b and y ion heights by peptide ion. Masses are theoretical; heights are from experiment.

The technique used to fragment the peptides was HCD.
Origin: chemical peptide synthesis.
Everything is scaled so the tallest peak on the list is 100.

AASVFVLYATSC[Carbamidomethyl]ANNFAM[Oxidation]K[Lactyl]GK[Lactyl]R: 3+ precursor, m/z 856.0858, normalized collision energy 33
(143.081, 30) b2+
(175.119, 100) y1+
(230.114, 36) b3+
(329.182, 87) b4+
(390.208, 17) y5++
(432.257, 37) y3+
(632.373, 29) y4+
(688.403, 21) b7+
(779.408, 39) y5+
(850.445, 70) y6+
(851.466, 33) b8+
(997.514, 22) y7+
(1111.556, 23) y8+

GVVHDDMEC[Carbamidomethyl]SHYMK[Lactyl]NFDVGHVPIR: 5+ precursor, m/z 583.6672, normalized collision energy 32
(157.097, 65) b2+
(175.119, 45) y1+
(193.132, 5) y3++
(242.666, 1) y4++
(256.166, 12) b3+
(288.203, 8) y2+
(298.171, 14) y8+++
(311.195, 28) y5++
(312.143, 6) b6++
(339.706, 27) y6++
(347.194, 26) y9+++
(385.209, 2) y10+++
(385.256, 100) y3+
(389.240, 53) y7++
(393.224, 10) b4+
(442.184, 14) b8++
(446.754, 27) y8++
(477.520, 1) b12+++
(484.324, 34) y4+
(508.251, 22) b5+
(520.288, 35) y9++
(565.716, 16) b10++
(577.309, 45) y10++
(595.635, 18) y14+++
(621.383, 26) y5+
(623.278, 31) b6+
(624.646, 13) y15+++
(677.367, 6) y11++
(678.405, 67) y6+
(742.888, 4) y12++
(754.319, 13) b7+
(777.473, 27) y7+
(824.419, 32) y13++
(883.361, 17) b8+
(892.500, 30) y8+
(892.949, 3) y14++
(936.465, 9) y15++
(1039.568, 3) y9+
(1043.392, 2) b9+
(1081.001, 1) y17++
(1153.611, 4) y10+

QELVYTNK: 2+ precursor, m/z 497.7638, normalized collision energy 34
(147.113, 40) y1+
(258.108, 18) b2+
(261.156, 52) y2+
(263.137, 7) y4++
(312.671, 2) y5++
(362.203, 56) y3+
(371.193, 9) b3+
(470.261, 5) b4+
(525.267, 100) y4+
(624.335, 44) y5+
(737.419, 31) y6+
(866.462, 6) y7+

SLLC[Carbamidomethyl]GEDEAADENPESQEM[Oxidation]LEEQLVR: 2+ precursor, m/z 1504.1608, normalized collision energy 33
(175.119, 71) y1+
(201.123, 28) b2+
(387.271, 37) y3+
(515.330, 36) y4+
(644.373, 58) y5+
(773.415, 52) y6+
(1290.636, 44) y10+
(1603.763, 100) y13+

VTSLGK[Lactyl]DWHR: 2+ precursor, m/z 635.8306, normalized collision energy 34
(175.119, 32) y1+
(201.123, 26) b2+
(288.155, 5) b3+
(312.178, 12) y2+
(407.204, 1) y5++
(435.714, 13) y6++
(458.261, 1) b5+
(492.257, 15) y7++
(498.257, 29) y3+
(535.773, 21) y8++
(586.296, 16) y9++
(613.284, 22) y4+
(773.404, 1) b7+
(813.400, 16) y5+
(870.422, 100) y6+
(983.506, 29) y7+
(1070.538, 67) y8+
(1096.542, 2) b9+
(1171.585, 15) y9+

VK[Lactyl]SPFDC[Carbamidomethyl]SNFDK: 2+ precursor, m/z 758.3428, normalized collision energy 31
(147.113, 27) y1+
(262.140, 16) y2+
(300.192, 100) b2+
(385.661, 1) y6++
(387.224, 50) b3+
(409.208, 7) y3+
(484.277, 4) b4+
(523.251, 9) y4+
(610.283, 12) y5+
(906.403, 2) b7+
(1254.546, 1) b10+

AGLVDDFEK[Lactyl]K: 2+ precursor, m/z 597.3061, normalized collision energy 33
(129.066, 4) b2+
(147.113, 7) y1+
(242.150, 56) b3+
(341.218, 4) b4+
(347.229, 44) y2+
(456.245, 1) b5+
(476.271, 11) y3+
(476.735, 2) y7++
(533.277, 1) y8++
(623.340, 21) y4+
(738.367, 26) y5+
(853.394, 100) y6+
(952.462, 60) y7+
(1065.546, 4) y8+
(1122.568, 6) y9+

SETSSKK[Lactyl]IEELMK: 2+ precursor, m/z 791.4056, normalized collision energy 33
(147.113, 53) y1+
(217.082, 7) b2+
(278.153, 65) y2+
(391.237, 53) y3+
(467.248, 5) b8++
(520.280, 75) y4+
(649.323, 100) y5+
(762.407, 96) y6+
(820.405, 9) b7+
(962.523, 83) y7+
(1062.531, 6) b9+

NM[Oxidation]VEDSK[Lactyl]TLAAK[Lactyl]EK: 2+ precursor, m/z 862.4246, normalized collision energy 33
(147.113, 54) y1+
(262.086, 100) b2+
(276.155, 14) y2+
(361.154, 17) b3+
(476.271, 27) y3+
(547.309, 24) y4+
(618.346, 33) y5+
(731.430, 12) y6+
(832.477, 21) y7+
(1032.594, 16) y8+

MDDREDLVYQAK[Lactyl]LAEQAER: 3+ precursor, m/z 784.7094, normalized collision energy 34
(175.119, 93) y1+
(304.162, 13) y2+
(375.199, 18) y3+
(503.257, 31) y4+
(632.300, 44) y5+
(703.337, 100) y6+
(816.421, 95) y7+
(1016.537, 68) y8+
(1087.574, 61) y9+